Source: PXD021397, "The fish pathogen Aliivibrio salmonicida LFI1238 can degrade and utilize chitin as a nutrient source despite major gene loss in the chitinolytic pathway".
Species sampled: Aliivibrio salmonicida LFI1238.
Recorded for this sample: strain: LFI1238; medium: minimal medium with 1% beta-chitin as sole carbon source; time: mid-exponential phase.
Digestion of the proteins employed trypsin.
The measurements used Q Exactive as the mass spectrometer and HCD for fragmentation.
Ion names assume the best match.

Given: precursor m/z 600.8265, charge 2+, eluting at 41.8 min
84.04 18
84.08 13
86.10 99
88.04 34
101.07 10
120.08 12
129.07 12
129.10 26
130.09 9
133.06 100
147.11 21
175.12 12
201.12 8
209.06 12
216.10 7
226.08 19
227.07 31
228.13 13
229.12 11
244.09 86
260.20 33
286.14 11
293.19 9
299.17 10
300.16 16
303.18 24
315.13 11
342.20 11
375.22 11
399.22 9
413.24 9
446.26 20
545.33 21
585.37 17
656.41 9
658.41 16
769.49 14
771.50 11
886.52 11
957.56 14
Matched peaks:
| m/z | ion |
|---|---|
| 147.11 | y1 +K |
| 260.20 | y2 +L |
| 375.22 | y3 +D |
| 446.26 | y4 +A |
| 545.33 | y5 +V |
| 658.41 | y6 +L |
| 771.50 | y7 +L |
| 886.52 | y8 +D |
| 957.56 | y9 +A |
| 244.09 | b2 +DQ |
| 315.13 | b3 +A |
| 129.10 | y1-H2O |
| 130.09 | y1-NH3 |
| 226.08 | b2-H2O |
| 227.07 | b2-NH3 |
| 88.04 | a1 |
| 216.10 | a2 |
| 201.12 | int. DL-CO |
| 229.12 | int. DL |
| 286.14 | int. VAD |
| 300.16 | int. ADL |
| 342.20 | int. DLL |
| 399.22 | int. LVAD |
| 413.24 | int. ADLL |
| 84.04 | imm. Q-NH3 |
| 84.08 | imm. K-NH3 |
| 86.10 | imm. L/I |
| 101.07 | imm. Q |
Assignment: DQADLLVADLK [confident]
Modifications: none; Theoretical neutral mass: 1199.6398 Da; Intensity explained: 71%; Backbone bonds with an ion: 9 of 10; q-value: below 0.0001; Source protein: Glutamate decarboxylase (gadB, B6EJL8); Neutral mass: 1199.638 Da; Order not fixed by the main ion series: D1-Q2